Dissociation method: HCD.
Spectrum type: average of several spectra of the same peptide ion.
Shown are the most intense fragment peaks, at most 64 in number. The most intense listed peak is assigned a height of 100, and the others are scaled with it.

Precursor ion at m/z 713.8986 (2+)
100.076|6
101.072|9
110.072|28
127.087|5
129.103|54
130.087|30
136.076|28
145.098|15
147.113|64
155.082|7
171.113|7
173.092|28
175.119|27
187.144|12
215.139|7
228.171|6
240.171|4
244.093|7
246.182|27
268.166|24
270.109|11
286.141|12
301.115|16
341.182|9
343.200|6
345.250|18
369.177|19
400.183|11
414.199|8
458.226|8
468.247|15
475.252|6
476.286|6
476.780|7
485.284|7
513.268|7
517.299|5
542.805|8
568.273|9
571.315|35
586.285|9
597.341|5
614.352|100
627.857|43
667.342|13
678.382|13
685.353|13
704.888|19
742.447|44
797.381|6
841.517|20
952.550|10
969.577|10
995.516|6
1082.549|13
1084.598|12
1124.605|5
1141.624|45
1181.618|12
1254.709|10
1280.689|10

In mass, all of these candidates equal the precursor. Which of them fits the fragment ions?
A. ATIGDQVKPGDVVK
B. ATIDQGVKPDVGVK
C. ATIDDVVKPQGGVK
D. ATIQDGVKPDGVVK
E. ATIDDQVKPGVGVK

A, i.e. ATIGDQVKPGDVVK.

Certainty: 99%
Matched peaks: 101.072 is immonium Q; 129.103 is y1-18; 130.087 is y1-17; 145.098 is a2; 147.113 is y1; 155.082 is b2-18; 171.113 is internal IG; 173.092 is b2; 187.144 is internal TI-28; 215.139 is internal TI; 228.171 is y2-18; 244.093 is internal DQ; 246.182 is y2; 268.166 is b3-18; 270.109 is internal PGD; 286.141 is internal IGD; 301.115 is internal GDQ; 343.200 is b4; 345.250 is y3; 369.177 is internal PGDV; 400.183 is internal GDQV; 414.199 is internal IGDQ; 458.226 is b5; 468.247 is internal PGDVV; 476.286 is y9-18(2+); 476.780 is y9-17(2+); 517.299 is y5; 542.805 is y10(2+); 568.273 is b6-18; 571.315 is y11(2+); 586.285 is b6; 614.352 is y6; 627.857 is y12(2+); 667.342 is b7-18; 678.382 is y13(2+); 685.353 is b7; 704.888 is p-18(2+); 742.447 is y7; 841.517 is y8; 952.550 is y9-17; 969.577 is y9; 1082.549 is b11; 1084.598 is y10; 1124.605 is y11-17; 1141.624 is y11; 1181.618 is b12; 1254.709 is y12; 1280.689 is b13